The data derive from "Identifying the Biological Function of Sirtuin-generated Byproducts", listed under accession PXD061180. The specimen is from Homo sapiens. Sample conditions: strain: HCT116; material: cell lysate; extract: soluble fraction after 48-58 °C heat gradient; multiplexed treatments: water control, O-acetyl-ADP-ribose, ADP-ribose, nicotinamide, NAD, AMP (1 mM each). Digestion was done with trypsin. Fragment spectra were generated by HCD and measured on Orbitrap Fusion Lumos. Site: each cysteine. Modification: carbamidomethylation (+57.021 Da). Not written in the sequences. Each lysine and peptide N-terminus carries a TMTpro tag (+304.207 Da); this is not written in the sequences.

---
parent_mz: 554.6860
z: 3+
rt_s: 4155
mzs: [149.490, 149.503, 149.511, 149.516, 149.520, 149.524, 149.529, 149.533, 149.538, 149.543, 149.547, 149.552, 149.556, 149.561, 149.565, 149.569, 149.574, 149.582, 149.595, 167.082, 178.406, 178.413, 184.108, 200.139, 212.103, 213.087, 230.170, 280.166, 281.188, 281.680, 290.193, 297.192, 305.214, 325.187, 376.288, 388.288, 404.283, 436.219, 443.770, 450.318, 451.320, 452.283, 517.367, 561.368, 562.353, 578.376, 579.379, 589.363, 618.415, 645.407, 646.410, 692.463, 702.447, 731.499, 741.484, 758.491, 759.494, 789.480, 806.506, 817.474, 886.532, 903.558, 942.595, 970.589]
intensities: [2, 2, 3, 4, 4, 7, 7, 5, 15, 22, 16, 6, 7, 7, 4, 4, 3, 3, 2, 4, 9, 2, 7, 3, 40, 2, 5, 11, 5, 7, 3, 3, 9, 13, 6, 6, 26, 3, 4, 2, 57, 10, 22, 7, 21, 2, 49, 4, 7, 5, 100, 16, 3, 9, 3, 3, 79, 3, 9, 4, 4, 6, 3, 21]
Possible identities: {"VIELPNIQK": "99%"}
Modifications: only the fixed ones
Elemental formula: C64[13C]14H134N14[15N]4O20
Calculated monoisotopic mass: 1661.0373 Da
Explained intensity: 73%
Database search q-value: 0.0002
Protein's organism: Homo sapiens
Measured neutral mass: 1661.036 Da
Order not shown by the fragments: none
Annotated peaks: 451.320 (y1), 579.379 (y2), 290.193 (y2^2+), 692.463 (y3), 806.506 (y4), 903.558 (y5), 452.283 (y5^2+), 404.283 (b1), 517.367 (b2), 646.410 (b3), 759.494 (b4), 970.589 (b6), 561.368 (y2-18), 562.353 (y2-17), 281.680 (y2-17^2+), 789.480 (y4-17), 886.532 (y5-17), 443.770 (y5-17^2+), 741.484 (b4-18), 376.288 (a1), 618.415 (a3), 731.499 (a4), 942.595 (a6), 184.108 (PN-28 internal), 212.103 (PN internal), 325.187 (LPN internal), 305.214 (tag ion)